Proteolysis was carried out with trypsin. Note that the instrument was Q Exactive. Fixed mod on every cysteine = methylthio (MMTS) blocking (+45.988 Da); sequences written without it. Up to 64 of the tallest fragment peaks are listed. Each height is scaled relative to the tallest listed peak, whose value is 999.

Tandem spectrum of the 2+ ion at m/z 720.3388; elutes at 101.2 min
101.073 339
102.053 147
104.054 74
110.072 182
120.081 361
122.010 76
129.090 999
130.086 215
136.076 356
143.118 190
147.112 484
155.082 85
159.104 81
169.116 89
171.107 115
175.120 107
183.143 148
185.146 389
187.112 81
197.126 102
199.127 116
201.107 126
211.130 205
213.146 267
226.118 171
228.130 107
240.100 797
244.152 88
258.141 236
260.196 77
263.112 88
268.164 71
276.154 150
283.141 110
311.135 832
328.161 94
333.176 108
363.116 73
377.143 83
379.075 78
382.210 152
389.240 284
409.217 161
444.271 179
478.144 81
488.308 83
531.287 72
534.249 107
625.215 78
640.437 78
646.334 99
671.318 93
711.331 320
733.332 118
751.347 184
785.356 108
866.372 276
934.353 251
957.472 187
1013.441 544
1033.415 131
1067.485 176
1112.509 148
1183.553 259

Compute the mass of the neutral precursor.
(m/z − 1.00728) × 2 = 1438.663 Da.

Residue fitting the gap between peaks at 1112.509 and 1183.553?
Subtraction gives 71.044, which matches the residue mass of alanine (A) (71.037).

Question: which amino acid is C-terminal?
Residue: lysine (K).

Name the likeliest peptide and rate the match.
QQAVFDNCVLEK
Confidence: 99%

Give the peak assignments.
[(101.07, "a1"), (120.08, "F immonium"), (130.09, "y1-NH3"), (147.11, "y1"), (240.10, "b2-NH3"), (258.14, "y2-H2O"), (276.15, "y2"), (311.14, "b3-NH3"), (328.16, "b3"), (363.12, "internal-NCV"), (377.14, "internal-FDN"), (379.08, "internal-DNC"), (389.24, "y3"), (409.22, "b4-H2O"), (478.14, "internal-DNCV"), (488.31, "y4"), (671.32, "b6-H2O"), (711.33, "precursor-H2O 2+"), (733.33, "y6-H2O"), (751.35, "y6"), (785.36, "b7-H2O"), (866.37, "y7"), (934.35, "b8-H2O"), (1013.44, "y8"), (1033.42, "b9-H2O"), (1112.51, "y9"), (1183.55, "y10")]